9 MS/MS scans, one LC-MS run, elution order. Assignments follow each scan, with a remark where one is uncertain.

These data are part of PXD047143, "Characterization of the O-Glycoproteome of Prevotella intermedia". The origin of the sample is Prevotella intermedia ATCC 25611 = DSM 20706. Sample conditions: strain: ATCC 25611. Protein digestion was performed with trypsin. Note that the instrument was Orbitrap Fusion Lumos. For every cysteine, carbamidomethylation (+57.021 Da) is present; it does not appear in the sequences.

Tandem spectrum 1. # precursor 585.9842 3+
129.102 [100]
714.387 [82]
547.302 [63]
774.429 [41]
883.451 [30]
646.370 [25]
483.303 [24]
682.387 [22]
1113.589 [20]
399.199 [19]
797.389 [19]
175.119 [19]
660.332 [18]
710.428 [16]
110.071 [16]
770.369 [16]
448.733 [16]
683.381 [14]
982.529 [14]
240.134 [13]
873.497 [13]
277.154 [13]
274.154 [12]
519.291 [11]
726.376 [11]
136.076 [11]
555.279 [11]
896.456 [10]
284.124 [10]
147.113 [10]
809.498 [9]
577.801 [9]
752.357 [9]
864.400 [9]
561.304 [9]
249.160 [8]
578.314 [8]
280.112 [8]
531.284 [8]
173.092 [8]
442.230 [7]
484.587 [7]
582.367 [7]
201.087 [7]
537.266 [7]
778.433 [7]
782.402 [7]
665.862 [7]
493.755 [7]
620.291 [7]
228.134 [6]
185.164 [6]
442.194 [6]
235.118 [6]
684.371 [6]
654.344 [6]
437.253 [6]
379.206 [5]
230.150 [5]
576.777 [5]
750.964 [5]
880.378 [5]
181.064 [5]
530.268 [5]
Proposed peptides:
#1 AEKPADGTLVQVPM[Oxidation]KR [firm, 99%]
Fragment assignments: 173.092 a2; 175.119 y1; 201.087 b2; 228.134 int. VQ; 240.134 b5-H2O²⁺; 274.154 y4²⁺; 284.124 int. PAD; 379.206 y6-NH3²⁺; 437.253 y7²⁺; 442.194 int. PADGT; 442.230 b9²⁺; 483.303 y4-CH4SO; 519.291 y14³⁺; 547.302 y4; 555.279 int. PADGTL; 646.370 y5; 665.862 y12²⁺; 682.387 y13-CH4SO²⁺; 710.428 y6-CH4SO; 714.387 y13²⁺; 752.357 b8-H2O; 770.369 b8; 774.429 y6; 778.433 y14²⁺; 809.498 y7-CH4SO; 873.497 y7; 883.451 b9; 982.529 b10

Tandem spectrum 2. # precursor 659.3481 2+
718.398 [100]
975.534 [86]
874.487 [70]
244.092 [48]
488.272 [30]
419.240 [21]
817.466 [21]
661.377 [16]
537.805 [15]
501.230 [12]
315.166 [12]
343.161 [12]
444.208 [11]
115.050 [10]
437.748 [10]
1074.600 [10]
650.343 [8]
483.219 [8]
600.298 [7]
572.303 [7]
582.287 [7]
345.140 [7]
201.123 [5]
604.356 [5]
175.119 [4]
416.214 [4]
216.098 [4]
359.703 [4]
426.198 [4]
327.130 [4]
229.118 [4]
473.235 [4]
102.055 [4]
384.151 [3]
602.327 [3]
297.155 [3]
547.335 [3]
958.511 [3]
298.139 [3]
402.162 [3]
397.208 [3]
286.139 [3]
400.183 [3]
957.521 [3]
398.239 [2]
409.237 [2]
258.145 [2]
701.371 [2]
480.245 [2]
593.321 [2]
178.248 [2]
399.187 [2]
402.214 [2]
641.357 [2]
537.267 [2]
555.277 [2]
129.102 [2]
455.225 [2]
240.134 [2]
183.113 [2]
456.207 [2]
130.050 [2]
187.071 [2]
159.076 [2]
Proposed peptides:
#1 GGEVTGVGGGKPFR [firm, 99%]
Fragment assignments: 102.055 imm(E); 115.050 b2; 159.076 int. TG; 175.119 y1; 183.113 int. VT-H2O; 187.071 int. GE; 201.123 int. VT; 216.098 a3; 229.118 int. EV; 240.134 int. VTG-H2O; 244.092 b3; 258.145 int. VTG; 286.139 int. GEV; 315.166 a4; 343.161 b4; 359.703 y7²⁺; 402.214 y3-NH3; 409.237 y8²⁺; 416.214 a5; 419.240 y3; 426.198 b5-H2O; 437.748 y9²⁺; 444.208 b5; 473.235 a6; 483.219 b6-H2O; 488.272 y10²⁺; 501.230 b6; 537.805 y11²⁺; 547.335 y4; 572.303 a7; 582.287 b7-H2O; 593.321 y12-H2O²⁺; 600.298 b7; 602.327 y12²⁺; 604.356 y5; 650.343 precursor-H2O²⁺; 661.377 y6; 701.371 y7-NH3; 718.398 y7; 817.466 y8; 874.487 y9; 957.521 y10-H2O; 958.511 y10-NH3; 975.534 y10; 1074.600 y11

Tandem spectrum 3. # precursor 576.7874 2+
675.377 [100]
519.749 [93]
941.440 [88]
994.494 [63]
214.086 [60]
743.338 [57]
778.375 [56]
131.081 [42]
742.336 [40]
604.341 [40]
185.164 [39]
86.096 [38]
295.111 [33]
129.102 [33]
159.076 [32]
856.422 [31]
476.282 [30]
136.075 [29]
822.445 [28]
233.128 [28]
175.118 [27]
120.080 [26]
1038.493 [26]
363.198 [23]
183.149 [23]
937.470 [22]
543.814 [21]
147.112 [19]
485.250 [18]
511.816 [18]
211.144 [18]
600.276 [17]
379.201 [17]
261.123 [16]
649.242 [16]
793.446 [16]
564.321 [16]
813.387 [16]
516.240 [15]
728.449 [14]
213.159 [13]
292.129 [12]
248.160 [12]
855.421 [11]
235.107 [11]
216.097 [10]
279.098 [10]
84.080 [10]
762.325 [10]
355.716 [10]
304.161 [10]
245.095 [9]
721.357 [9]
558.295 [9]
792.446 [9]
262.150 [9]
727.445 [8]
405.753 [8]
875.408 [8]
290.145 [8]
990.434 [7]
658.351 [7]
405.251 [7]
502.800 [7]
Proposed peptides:
#1 LPYGNLDMTK with an M+1 precursor [good, 90%]
Fragment assignments: 84.080 imm(K-NH3); 86.096 imm(L/I); 129.102 y1-H2O; 136.075 imm(Y); 147.112 y1; 183.149 a2; 211.144 b2; 248.160 y2; 304.161 y5²⁺; 379.201 y3; 519.749 y9²⁺; 658.351 b6; 721.357 y6; 778.375 y7; 941.440 y8; 1038.493 y9
Apparently also in the isolation window: TGGDAPKYTSR, charge 2, m/z 576.79; its peaks: 159.076 b2; 175.118 y1; 216.097 b3; 262.150 y2; 363.198 y3; 822.445 y7; 937.470 y8; 994.494 y9

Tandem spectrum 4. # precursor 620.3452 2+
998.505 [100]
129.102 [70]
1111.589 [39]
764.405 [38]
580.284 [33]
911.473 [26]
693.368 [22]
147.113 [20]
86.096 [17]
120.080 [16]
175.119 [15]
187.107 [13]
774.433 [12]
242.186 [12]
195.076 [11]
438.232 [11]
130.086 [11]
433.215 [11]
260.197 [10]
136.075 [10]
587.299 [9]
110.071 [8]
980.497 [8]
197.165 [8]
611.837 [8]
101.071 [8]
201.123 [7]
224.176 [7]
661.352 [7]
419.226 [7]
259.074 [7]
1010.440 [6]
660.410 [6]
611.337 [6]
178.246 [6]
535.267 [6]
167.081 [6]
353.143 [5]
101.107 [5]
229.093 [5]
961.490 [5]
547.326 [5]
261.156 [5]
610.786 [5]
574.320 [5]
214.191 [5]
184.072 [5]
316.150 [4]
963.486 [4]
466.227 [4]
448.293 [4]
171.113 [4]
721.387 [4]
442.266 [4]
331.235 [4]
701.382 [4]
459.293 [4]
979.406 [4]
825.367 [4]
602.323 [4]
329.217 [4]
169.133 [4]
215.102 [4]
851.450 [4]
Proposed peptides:
#1 KLSFAIFGSNR [firm, 99%]
Fragment assignments: 86.096 imm(L/I); 101.107 a1; 120.080 imm(F); 175.119 y1; 201.123 int. LS; 214.191 a2; 224.176 b2-H2O; 242.186 b2; 329.217 b3; 419.226 int. LSFA; 433.215 y4; 547.326 b5; 580.284 y5; 611.337 precursor-H2O²⁺; 611.837 precursor-NH3²⁺; 660.410 b6; 693.368 y6; 764.405 y7; 911.473 y8; 980.497 y9-H2O; 998.505 y9; 1111.589 y10

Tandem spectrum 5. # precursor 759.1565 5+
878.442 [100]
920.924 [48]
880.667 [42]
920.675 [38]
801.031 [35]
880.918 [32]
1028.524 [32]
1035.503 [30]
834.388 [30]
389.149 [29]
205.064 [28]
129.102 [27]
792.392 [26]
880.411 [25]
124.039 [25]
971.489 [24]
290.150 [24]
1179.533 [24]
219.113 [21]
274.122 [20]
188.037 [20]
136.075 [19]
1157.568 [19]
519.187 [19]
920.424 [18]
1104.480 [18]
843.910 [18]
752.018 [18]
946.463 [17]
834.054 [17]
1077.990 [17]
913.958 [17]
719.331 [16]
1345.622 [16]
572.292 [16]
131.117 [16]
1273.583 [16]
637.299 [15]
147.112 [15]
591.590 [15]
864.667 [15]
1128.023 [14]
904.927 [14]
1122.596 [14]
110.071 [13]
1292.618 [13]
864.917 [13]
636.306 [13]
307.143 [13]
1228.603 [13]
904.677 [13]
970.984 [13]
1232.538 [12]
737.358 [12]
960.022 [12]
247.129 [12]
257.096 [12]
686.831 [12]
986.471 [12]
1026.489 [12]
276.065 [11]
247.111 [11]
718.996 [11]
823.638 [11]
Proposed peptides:
#1 ICDLAEKYDALVM[Oxidation]VDESHSAGVVGETGHGVSELCK [good, 90%]
Fragment assignments: 110.071 imm(H); 129.102 y1-H2O; 136.075 imm(Y); 147.112 y1; 274.122 b2; 307.143 y2; 389.149 b3; 636.306 y5; 637.299 y12²⁺; 686.831 y13²⁺; 718.996 y21³⁺; 719.331 y21³⁺ M+1; 752.018 y22³⁺; 792.392 y7; 801.031 y23³⁺; 834.054 y24³⁺; 834.388 y24³⁺ M+1; 843.910 y17²⁺; 986.471 y9; 1077.990 y21²⁺; 1179.533 b10; 1273.583 y12; 1292.618 b11
Apparently also in the isolation window: FAAAEGAEKAPDLDI, charge 2, m/z 759.38; its peaks: 219.113 b2; 247.129 y2; 290.150 b3; 572.292 y5; 946.463 b10; 1028.524 y10; 1157.568 y11; 1228.603 y12

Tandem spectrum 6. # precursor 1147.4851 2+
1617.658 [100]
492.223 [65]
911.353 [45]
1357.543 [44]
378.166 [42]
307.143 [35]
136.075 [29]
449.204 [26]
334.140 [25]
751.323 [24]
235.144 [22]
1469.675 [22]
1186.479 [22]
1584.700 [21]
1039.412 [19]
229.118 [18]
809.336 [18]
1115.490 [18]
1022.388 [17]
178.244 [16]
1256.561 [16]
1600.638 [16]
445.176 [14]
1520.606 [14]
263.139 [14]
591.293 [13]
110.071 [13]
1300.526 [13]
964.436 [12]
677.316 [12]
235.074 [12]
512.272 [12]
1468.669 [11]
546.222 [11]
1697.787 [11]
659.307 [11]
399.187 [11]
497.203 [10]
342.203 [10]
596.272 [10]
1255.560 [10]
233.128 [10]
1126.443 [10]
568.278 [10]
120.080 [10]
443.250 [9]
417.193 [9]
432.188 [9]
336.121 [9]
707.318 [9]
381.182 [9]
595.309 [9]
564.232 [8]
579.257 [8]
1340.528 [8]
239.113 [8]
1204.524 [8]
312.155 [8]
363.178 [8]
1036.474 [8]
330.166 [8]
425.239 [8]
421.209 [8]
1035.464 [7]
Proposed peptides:
#1 LDLTSM[Oxidation]PYGNFQCCVGQCK [firm, 99%]
Fragment assignments: 120.080 imm(F); 136.075 imm(Y); 229.118 b2; 235.074 int. SM[Oxidation]; 307.143 y2; 312.155 int. DLT-H2O; 330.166 int. DLT; 336.121 int. TSM[Oxidation]; 342.203 b3; 417.193 y3-H2O; 425.239 b4-H2O; 432.188 int. PYGN; 443.250 b4; 449.204 int. LTSM[Oxidation]; 492.223 y4; 512.272 b5-H2O; 579.257 int. PYGNF; 591.293 y5; 659.307 b6-H2O; 677.316 b6; 707.318 int. PYGNFQ; 751.323 y6; 809.336 y13²⁺; 911.353 y7; 1022.388 y8-NH3; 1039.412 y8; 1115.490 precursor-CH4SO²⁺; 1186.479 y9; 1255.560 b11; 1300.526 y10; 1340.528 y11-NH3; 1357.543 y11; 1520.606 y12; 1600.638 y13-NH3; 1617.658 y13

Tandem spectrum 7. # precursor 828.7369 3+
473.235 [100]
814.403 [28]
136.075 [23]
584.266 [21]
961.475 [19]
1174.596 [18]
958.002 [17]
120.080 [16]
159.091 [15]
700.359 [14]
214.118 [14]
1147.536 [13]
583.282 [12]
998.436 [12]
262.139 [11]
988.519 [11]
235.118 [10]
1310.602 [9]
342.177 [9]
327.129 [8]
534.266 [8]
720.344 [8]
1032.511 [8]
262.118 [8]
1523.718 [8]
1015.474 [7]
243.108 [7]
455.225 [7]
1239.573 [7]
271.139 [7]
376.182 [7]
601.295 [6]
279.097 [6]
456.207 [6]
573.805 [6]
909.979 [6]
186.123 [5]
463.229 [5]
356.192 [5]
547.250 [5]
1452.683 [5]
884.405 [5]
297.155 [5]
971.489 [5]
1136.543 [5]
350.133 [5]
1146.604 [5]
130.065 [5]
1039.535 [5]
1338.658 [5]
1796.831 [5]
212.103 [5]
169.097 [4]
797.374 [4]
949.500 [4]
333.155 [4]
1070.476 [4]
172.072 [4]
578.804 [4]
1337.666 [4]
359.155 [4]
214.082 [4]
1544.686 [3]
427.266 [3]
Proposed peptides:
#1 VNGALPHIDAWYDAFNVQPNDK [firm, 99%]
Fragment assignments: 120.080 imm(F); 136.075 imm(Y); 159.091 imm(W); 172.072 int. NG; 186.123 a2; 212.103 int. PN; 214.118 b2; 235.118 int. PH; 243.108 int. NGA; 262.118 int. FN; 262.139 y2; 271.139 b3; 279.097 int. YD; 327.129 int. PND; 333.155 int. AFN; 342.177 b4; 350.133 int. YDA; 356.192 int. NGAL; 359.155 y3-NH3; 376.182 y3; 455.225 y4-H2O; 456.207 y4-NH3; 463.229 int. PHID; 473.235 y4; 534.266 int. PHIDA; 578.804 b11-H2O²⁺; 583.282 y5-H2O; 584.266 y5-NH3; 601.295 y5; 700.359 y6; 720.344 int. PHIDAW; 797.374 y7-NH3; 814.403 y7; 884.405 b16-NH3²⁺; 961.475 y8; 971.489 b10-NH3; 988.519 b10; 1015.474 y17²⁺; 1032.511 y9; 1146.604 a11; 1147.536 y10; 1174.596 b11; 1310.602 y11; 1337.666 b12; 1452.683 b13; 1523.718 b14

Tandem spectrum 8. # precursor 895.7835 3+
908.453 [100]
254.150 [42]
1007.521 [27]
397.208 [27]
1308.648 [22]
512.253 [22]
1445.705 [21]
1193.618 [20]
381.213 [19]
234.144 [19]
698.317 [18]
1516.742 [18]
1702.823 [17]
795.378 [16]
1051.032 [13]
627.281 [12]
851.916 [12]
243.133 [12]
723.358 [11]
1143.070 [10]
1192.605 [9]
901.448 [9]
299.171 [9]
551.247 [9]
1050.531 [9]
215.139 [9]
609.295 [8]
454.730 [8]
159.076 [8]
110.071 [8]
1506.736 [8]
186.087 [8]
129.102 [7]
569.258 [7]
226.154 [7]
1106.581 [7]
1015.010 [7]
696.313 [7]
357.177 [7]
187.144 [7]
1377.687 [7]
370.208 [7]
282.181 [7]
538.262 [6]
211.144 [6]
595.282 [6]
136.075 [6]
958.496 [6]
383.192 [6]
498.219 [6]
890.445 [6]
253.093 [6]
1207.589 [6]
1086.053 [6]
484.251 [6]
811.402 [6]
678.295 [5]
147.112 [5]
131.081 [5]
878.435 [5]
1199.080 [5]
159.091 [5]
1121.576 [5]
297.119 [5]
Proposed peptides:
#1 GTIENAANLVWAHDSVVPLADMFSK [firm, 99%]
Fragment assignments: 110.071 imm(H); 129.102 y1-H2O; 131.081 a2; 147.112 y1; 159.076 b2; 159.091 imm(W); 186.087 int. NA; 187.144 int. TI-CO; 211.144 int. PL; 215.139 int. TI; 234.144 y2; 243.133 int. IE; 253.093 int. HD; 254.150 b3-H2O; 282.181 int. PLA; 299.171 int. ANL; 357.177 int. IEN; 370.208 int. AANL; 381.213 y3; 383.192 b4-H2O; 397.208 int. PLAD; 454.730 y8²⁺; 498.219 b5-NH3; 512.253 y4; 569.258 b6-NH3; 627.281 y5; 698.317 y6; 723.358 y13²⁺; 811.402 y7; 851.916 y15²⁺; 890.445 y8-H2O; 901.448 y16²⁺; 908.453 y8; 1007.521 y9; 1015.010 y18²⁺; 1050.531 y19²⁺; 1051.032 y19²⁺ M+1; 1086.053 y20²⁺; 1106.581 y10; 1143.070 y21²⁺; 1193.618 y11; 1199.080 y22-NH3²⁺; 1207.589 y22²⁺; 1308.648 y12; 1377.687 b13; 1445.705 y13; 1516.742 y14; 1702.823 y15

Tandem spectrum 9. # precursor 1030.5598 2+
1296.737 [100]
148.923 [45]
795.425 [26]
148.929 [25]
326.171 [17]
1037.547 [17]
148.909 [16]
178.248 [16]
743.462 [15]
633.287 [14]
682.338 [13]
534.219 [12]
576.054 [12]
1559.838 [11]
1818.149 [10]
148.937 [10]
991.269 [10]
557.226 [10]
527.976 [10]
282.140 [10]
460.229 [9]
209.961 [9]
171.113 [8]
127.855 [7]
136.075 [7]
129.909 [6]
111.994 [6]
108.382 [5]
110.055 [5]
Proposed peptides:
#1 VASYTEIPEVIDQLLEIK [tentative, 60%]
Fragment assignments: 136.075 imm(Y); 171.113 b2; 326.171 int. PEV; 633.287 b6-H2O; 682.338 int. PEVIDQ; 743.462 y6; 1296.737 y11